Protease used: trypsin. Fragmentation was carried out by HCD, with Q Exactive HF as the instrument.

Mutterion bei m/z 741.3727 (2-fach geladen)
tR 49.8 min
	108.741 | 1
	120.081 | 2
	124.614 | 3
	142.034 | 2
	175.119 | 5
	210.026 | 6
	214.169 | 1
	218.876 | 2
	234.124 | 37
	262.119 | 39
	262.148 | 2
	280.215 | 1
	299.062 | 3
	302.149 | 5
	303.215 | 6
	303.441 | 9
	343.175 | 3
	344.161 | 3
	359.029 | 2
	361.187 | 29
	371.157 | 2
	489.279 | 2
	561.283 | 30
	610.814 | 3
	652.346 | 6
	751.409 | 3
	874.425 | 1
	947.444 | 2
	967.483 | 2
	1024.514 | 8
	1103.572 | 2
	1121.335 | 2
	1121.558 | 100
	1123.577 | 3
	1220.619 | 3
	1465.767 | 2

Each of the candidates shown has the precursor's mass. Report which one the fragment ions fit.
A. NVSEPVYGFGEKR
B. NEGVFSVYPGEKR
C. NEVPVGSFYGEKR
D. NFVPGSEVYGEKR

It is D, NFVPGSEVYGEKR.

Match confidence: 0.99
Fragment annotation:
m/z 120.081: Imm-F
m/z 175.119: y1
m/z 234.124: a2
m/z 262.119: b2
m/z 303.215: y2
m/z 343.175: b3-H2O
m/z 344.161: b3-NH3
m/z 361.187: b3
m/z 371.157: internal PGSE
m/z 489.279: y4
m/z 561.283: y10^2
m/z 610.814: y11^2
m/z 652.346: y5
m/z 751.409: y6
m/z 967.483: y8
m/z 1024.514: y9
m/z 1121.558: y10
m/z 1220.619: y11